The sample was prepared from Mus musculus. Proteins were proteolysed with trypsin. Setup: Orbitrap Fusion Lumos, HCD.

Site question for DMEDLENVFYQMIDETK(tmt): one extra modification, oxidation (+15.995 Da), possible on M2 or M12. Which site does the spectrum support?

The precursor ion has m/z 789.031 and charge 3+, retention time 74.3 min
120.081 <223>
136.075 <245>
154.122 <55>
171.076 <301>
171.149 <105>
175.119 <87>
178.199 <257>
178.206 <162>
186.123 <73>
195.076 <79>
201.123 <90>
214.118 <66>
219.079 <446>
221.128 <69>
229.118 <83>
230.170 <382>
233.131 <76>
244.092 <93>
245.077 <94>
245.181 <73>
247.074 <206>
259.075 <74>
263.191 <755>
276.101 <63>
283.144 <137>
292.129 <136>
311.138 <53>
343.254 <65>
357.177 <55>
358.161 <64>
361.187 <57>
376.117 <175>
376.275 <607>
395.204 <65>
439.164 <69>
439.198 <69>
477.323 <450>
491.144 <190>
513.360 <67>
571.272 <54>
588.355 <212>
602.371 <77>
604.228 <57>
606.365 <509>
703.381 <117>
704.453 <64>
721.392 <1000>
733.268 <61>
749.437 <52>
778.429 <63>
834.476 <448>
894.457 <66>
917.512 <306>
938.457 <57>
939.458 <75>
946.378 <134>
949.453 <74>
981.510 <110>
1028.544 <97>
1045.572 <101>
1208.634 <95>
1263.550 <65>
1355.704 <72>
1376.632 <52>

The evidence from b2 at 247.074, b3 at 376.117 and b4 at 491.144 fits M12 and not M2. Modified at M12: DMEDLENVFYQM(ox)IDETK(tmt).

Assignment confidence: 0.99
Matched peaks:
mz,ion
721.392,y4
376.275,y1
606.365,y3
477.323,y2
834.476,y5
219.079,a2
230.170,cleaved tag
917.512,y6-CH4SO
136.075,imm(Y)
120.081,imm(F)
588.355,y3-H2O
247.074,b2
491.144,b4
376.117,b3
283.144,FY-CO internal
292.129,YQ internal
946.378,b8
703.381,y4-H2O
981.510,y6
1045.572,y7-CH4SO
1208.634,y8-CH4SO
245.077,ED internal
244.092,EN internal
201.123,DL-CO internal
229.118,DL internal
186.123,NV-CO internal
1355.704,y9-CH4SO
439.198,FYQ internal
439.164,YQM(ox) internal
214.118,NV internal
358.161,EDL internal
276.101,QM(ox) internal
733.268,b6
604.228,b5
361.187,NVF internal
357.177,LEN internal
311.138,FY internal